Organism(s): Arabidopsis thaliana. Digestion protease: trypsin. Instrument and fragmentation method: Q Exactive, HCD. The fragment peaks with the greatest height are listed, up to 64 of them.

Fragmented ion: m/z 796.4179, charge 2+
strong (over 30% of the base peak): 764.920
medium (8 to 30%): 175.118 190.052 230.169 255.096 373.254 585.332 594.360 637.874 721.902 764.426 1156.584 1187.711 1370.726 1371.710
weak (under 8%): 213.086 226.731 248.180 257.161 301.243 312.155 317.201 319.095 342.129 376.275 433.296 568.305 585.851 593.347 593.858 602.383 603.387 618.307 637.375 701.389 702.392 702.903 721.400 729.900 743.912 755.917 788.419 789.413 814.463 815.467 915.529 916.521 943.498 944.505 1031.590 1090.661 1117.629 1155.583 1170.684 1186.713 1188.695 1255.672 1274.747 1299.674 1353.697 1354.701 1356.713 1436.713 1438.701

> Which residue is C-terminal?
That is arginine (R).

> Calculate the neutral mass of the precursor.
1590.821 Da, calculated as (m/z − 1.00728) × 2.

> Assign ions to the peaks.
y1 +R = 175.118; y3 +VV = 373.254; y5 +PD = 585.332; y8 +PFK(tmt) = 1186.713; y8++ = 593.858; y9++ +S = 637.375; b1 +(ac)-M(ox) = 190.052; b2 +E = 319.095; y2-NH3 = 257.161; y5-NH3 = 568.305; b2-CH4SO = 255.096; b3-CH4SO = 342.129; b6-CH4SO = 943.498; b8-CH4SO = 1155.583; prec-CH4SO++ = 764.426; intact tag = 230.169

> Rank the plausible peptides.
(ac)-M(ox)ESPFK(tmt)PDVVR
How sure: confident, 99%